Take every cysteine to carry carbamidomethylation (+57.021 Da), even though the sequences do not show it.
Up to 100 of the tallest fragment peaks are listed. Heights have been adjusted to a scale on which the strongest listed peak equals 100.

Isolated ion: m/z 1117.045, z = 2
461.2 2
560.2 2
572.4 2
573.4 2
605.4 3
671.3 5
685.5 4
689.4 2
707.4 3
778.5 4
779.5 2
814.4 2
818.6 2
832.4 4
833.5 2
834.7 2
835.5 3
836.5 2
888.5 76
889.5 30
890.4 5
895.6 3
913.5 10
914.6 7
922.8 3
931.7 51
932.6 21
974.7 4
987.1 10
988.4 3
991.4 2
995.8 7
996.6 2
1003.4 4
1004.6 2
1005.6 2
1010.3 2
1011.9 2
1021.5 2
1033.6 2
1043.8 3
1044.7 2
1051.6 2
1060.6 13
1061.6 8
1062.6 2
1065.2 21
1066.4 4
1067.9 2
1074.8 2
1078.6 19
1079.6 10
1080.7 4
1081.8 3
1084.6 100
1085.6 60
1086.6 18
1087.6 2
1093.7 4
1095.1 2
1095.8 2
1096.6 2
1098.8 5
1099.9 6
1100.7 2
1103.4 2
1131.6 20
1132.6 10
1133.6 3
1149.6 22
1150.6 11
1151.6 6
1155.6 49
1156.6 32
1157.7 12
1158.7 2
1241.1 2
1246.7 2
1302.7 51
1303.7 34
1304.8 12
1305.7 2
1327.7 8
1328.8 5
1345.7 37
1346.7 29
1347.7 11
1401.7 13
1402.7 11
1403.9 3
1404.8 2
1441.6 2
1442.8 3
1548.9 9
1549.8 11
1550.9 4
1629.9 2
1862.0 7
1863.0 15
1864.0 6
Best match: GSVQPSEFVFAPVPGEEEATR (confident)
Elemental formula: C99H149N25O34
Share of listed intensity explained: 71%
Cleavages seen: 10 of 20
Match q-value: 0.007
Protein: 3-methyl-2-oxobutanoate dehydrogenase (2-methylpropanoyl-transferring) (LINF_350005600, A0A6L0XR67)
Location: 24-44
Observed mass: 2232.075 Da
Marked peaks:
605.4: y5
685.5: b7
814.4: b8-H2O
832.4: b8
833.5: b8 isotope
888.5: y8
889.5: y8 isotope
913.5: b9-H2O
931.7: y17 2+
1060.6: b10-H2O
1078.6: b10
1079.6: b10 isotope
1084.6: y10
1085.6: y10 isotope
1131.6: b11-H2O
1132.6: b11-H2O isotope
1149.6: b11
1150.6: b11 isotope
1155.6: y11
1156.6: y11 isotope
1246.7: b12
1302.7: y12
1303.7: y12 isotope
1327.7: b13-H2O
1345.7: b13
1346.7: b13 isotope
1401.7: y13
1402.7: y13 isotope
1442.8: b14
1548.9: y14
1549.8: y14 isotope
1862.0: y17

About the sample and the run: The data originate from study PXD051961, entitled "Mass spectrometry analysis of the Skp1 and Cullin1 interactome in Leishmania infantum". Sample species: Leishmania infantum. Sample details: material: promastigote cells; genotype: parental Cas9 T7 (untagged control); treatment: anti-myc pull-down, no bait (control); extract: anti-myc immunoprecipitate, on-bead tryptic digest. Protease: trypsin. MS instrument: LTQ Orbitrap Velos | fragmentation: CID. Fragment masses are of low resolution, good to about 0.5 m/z.